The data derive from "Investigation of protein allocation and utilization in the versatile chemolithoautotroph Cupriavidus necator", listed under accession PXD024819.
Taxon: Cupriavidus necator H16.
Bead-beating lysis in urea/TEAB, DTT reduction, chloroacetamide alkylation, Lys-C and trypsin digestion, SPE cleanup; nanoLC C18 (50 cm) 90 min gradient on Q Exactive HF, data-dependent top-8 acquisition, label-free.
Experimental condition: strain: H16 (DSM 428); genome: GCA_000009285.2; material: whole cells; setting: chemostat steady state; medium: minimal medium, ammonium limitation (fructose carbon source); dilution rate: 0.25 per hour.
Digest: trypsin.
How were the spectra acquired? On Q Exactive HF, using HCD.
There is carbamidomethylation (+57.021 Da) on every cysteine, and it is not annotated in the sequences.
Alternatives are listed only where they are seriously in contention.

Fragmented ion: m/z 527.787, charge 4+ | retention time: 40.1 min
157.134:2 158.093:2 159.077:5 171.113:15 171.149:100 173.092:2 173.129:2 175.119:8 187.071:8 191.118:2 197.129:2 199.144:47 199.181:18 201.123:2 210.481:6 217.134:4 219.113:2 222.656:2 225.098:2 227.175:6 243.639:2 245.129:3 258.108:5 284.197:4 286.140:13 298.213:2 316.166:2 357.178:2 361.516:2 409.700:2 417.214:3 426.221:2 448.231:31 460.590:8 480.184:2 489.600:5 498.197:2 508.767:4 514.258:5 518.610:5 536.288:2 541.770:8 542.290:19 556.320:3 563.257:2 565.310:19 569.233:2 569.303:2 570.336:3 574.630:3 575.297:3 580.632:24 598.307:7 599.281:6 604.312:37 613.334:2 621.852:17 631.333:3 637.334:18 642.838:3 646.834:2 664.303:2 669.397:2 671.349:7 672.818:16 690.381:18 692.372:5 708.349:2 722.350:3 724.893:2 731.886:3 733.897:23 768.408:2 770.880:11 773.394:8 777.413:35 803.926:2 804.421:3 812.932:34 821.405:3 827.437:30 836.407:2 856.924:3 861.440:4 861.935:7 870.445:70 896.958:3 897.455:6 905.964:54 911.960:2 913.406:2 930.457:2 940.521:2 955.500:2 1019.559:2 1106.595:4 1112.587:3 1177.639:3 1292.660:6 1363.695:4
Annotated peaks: 158.093 (y(1)-NH3), 159.077 (int AS), 171.113 (int VA), 171.149 (a(2)), 173.129 (int LS-CO), 175.119 (y(1)), 187.071 (int AD), 199.144 (b(2)), 201.123 (int LS), 225.098 (int SH), 258.108 (int ADA), 286.140 (int VAD), 298.213 (b(3)), 357.178 (int VADA), 448.231 (y(3)), 460.590 (y(11)^3+), 489.600 (y(12)^3+), 508.767 (y(8)^2+), 518.610 (y(13)^3+), 542.290 (y(14)^3+), 563.257 (y(4)), 565.310 (y(9)^2+), 580.632 (y(15)^3+), 599.281 (int PIDWS), 604.312 (y(16)^3+), 613.334 (y(10)-NH3^2+), 621.852 (y(10)^2+), 637.334 (y(17)^3+), 690.381 (y(11)^2+), 724.893 (y(12)-H2O^2+), 733.897 (y(12)^2+), 768.408 (y(13)-H2O^2+), 773.394 (y(6)), 777.413 (y(13)^2+), 803.926 (y(14)-H2O^2+), 804.421 (y(14)-NH3^2+), 812.932 (y(14)^2+), 861.440 (y(15)-H2O^2+), 861.935 (y(15)-NH3^2+), 870.445 (y(15)^2+), 896.958 (y(16)-H2O^2+), 897.455 (y(16)-NH3^2+), 905.964 (y(16)^2+), 955.500 (y(17)^2+), 1112.587 (y(9)-NH3)
Candidates:
- VVVADASSHILSRPIDWSR [99%]
Modified residues: none | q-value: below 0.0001 | Source protein: Phosphoserine aminotransferase (serC, Q0KDI3) | Taxon: Cupriavidus necator
Probable second peptide in the scan: IIGVDLNPGR (2+), giving 227.175 (b(2)), 284.197 (b(3)), 556.320 (y(5)), 671.349 (y(6)), 827.437 (y(8)), 940.521 (y(9))